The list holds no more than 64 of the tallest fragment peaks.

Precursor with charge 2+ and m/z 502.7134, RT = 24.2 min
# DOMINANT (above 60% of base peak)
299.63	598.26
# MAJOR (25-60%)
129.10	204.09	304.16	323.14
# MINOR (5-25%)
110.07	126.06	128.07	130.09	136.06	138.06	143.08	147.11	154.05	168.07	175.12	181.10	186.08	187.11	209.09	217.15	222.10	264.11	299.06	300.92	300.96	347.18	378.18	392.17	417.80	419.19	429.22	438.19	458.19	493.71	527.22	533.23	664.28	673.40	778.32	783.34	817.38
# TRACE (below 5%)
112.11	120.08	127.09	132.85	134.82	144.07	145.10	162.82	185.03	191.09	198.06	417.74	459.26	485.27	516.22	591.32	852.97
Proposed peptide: EPNMNDER (0.99)
Calculated mass: 1003.4029 Da | Precursor error: +9.3 ppm | Measured neutral mass: 1003.412 Da | Peptide ends: one end was not made by the enzyme | Order taken from the database: none
Ion assignments:
175.12: y1
304.16: y2
419.19: y3
533.23: y4
664.28: y5
778.32: y6
438.19: y7(2+)
516.22: y4-17
209.09: b2-18
323.14: b3-18
493.71: prec-18(2+)

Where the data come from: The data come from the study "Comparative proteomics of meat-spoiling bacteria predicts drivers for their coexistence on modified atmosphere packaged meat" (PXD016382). Sample conditions: material: bacterial cells; medium: meat simulation medium; time: exponential growth phase. The proteins underwent trypsin digestion. Run on Q Exactive HF-X, fragmented with HCD.